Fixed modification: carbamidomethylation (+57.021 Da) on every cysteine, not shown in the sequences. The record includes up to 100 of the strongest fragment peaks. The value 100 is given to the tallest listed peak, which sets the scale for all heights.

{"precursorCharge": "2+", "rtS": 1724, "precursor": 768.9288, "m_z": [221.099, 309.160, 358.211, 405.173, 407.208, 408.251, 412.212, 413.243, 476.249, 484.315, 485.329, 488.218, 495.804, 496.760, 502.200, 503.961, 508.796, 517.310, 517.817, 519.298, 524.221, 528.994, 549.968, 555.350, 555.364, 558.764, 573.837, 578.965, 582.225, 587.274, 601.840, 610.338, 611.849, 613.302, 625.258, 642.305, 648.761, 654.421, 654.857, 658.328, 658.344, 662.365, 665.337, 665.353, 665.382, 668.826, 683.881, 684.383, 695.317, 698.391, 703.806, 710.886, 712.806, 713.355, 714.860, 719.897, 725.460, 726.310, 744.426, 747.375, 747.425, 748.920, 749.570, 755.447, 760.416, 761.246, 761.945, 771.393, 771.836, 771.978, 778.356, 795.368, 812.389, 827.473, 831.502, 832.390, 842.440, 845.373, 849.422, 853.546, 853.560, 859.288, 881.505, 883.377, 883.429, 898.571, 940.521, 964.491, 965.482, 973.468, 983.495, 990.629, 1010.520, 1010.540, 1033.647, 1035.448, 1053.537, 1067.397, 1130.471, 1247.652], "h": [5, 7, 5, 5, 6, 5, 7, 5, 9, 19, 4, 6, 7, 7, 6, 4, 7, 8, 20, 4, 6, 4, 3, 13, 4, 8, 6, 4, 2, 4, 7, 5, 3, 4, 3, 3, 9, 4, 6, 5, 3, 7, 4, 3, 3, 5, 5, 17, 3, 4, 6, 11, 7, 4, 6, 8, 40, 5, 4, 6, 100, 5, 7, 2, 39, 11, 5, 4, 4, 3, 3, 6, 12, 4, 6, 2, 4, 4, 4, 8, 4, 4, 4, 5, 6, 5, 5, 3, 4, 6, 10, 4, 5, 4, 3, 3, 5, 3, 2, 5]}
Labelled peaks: none
First choice: unidentified

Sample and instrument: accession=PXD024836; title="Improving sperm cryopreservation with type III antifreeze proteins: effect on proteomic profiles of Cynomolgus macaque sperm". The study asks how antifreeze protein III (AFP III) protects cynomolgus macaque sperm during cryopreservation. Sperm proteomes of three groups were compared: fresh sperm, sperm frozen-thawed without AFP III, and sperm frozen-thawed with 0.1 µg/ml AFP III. Experimental condition: organism: Macaca fascicularis; material: sperm. Proteolytic enzyme: trypsin. Note that the instrument was timsTOF Pro.